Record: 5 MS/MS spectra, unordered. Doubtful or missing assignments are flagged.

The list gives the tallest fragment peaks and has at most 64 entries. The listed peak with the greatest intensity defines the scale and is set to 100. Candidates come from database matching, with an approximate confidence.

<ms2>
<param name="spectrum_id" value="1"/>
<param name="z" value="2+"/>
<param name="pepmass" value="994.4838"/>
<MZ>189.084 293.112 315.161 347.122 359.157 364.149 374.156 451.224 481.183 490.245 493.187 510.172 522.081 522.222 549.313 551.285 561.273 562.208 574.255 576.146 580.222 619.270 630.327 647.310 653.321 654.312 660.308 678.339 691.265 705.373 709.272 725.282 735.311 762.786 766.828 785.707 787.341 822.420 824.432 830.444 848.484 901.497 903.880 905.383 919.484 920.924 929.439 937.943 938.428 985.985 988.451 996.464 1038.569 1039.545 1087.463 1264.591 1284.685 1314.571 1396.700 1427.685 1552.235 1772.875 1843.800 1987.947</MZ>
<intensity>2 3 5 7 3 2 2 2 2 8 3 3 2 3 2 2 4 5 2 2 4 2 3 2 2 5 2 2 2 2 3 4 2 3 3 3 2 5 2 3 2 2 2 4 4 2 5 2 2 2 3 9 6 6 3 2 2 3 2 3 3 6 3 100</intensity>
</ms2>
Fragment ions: 1987.947 p, 490.245 y4, 1038.569 y9, 562.208 b5-18, 580.222 b5, 1087.463 b9, 709.272 b6, 1314.571 b11, 1427.685 b12, 189.084 a2, 901.497 y8, 691.265 b6-18, 985.985 p-17^2+
Sequence: SEEYAEQLHVQLADKDL
Probability correct: 0.85
Close rivals: another sequence or form, probability 0.15

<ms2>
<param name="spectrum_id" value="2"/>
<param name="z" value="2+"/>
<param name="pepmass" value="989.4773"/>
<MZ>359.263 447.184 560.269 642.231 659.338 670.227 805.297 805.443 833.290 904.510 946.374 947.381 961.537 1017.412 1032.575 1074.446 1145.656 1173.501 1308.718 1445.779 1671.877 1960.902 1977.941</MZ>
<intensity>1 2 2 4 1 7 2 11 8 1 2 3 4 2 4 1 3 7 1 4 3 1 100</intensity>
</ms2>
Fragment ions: 1977.941 p, 805.443 y7, 833.290 b6, 670.227 b5, 1173.501 b10, 1032.575 y10, 961.537 y9, 1445.779 y13, 642.231 a5, 1671.877 y15, 1145.656 y11, 1017.412 b8, 447.184 int. PYGE, 805.297 a6, 946.374 b7, 560.269 int. PYGEL, 1308.718 y12, 659.338 int. PYGELV, 359.263 y3, 904.510 y8, 1074.446 b9
Sequence: C[Pyro-carbamidomethyl]YPEHYIAGVPYGELVK
Probability correct: 0.75
Close rivals: another sequence or form, probability 0.25

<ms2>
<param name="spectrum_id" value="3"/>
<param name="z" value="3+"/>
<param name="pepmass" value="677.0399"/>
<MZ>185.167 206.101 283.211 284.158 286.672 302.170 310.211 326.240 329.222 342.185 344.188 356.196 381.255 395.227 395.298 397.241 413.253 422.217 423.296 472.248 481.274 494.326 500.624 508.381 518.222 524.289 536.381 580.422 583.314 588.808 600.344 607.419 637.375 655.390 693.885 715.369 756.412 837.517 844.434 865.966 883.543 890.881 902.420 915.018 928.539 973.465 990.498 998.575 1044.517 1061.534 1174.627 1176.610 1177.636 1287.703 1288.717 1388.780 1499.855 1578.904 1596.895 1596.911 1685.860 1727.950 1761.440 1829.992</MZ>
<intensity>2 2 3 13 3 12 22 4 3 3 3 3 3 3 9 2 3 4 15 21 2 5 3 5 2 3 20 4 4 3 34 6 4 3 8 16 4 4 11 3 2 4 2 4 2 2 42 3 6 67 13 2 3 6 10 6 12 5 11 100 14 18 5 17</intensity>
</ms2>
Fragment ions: 1596.911 y14, 1061.534 y9, 990.498 y8, 600.344 y5, 310.211 int. PLV, 472.248 y4, 536.381 int. PLVLL, 1727.950 y15, 715.369 y6, 423.296 int. PLVL, 1174.627 y10, 284.158 b3-18, 1499.855 y13, 302.170 b3, 1288.717 y11 13C, 693.885 y12^2+, 1287.703 y11, 1044.517 y9-17, 607.419 int. PLVLLA, 1578.904 y14-18, 422.217 y7^2+, 583.314 y5-17, 342.185 int. MPL, 973.465 y8-17
Sequence: SITMPLVLLAFQDKPEAR
Probability correct: 0.99

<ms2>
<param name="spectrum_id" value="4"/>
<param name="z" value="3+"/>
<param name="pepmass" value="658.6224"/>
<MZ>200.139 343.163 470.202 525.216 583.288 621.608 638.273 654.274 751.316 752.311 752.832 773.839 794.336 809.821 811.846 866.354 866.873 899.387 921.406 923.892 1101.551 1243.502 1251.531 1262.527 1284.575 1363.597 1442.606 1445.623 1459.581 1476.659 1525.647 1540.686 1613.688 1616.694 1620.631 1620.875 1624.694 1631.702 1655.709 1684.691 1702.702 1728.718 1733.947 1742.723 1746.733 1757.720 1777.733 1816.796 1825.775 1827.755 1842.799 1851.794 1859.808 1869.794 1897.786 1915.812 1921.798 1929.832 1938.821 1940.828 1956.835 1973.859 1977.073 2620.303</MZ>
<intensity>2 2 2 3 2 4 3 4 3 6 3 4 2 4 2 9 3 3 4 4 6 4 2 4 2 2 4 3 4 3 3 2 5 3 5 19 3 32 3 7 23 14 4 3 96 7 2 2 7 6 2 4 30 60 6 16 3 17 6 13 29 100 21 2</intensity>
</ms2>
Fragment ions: none
Sequence: unknown

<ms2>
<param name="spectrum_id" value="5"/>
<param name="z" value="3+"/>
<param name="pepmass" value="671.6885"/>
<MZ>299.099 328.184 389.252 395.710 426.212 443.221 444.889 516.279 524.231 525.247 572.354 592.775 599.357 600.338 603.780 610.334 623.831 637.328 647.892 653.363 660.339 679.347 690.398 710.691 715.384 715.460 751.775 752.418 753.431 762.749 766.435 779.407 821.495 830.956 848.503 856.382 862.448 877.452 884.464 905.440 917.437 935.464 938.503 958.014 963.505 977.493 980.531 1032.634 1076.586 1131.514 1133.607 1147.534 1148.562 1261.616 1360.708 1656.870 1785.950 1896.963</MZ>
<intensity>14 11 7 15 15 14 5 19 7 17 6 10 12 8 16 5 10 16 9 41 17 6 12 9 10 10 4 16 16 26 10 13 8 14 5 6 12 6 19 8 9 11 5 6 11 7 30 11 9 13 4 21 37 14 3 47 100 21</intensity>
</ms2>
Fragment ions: none
Sequence: unknown

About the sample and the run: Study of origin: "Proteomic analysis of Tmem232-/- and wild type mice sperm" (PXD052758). Sample: Mus musculus. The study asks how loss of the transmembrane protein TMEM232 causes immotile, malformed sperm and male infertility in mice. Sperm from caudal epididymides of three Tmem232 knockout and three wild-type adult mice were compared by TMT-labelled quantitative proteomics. The proteins were cleaved with trypsin. What were the spectra measured on? timsTOF Pro. The software merged each recognised isotope cluster into one peak at charge 1.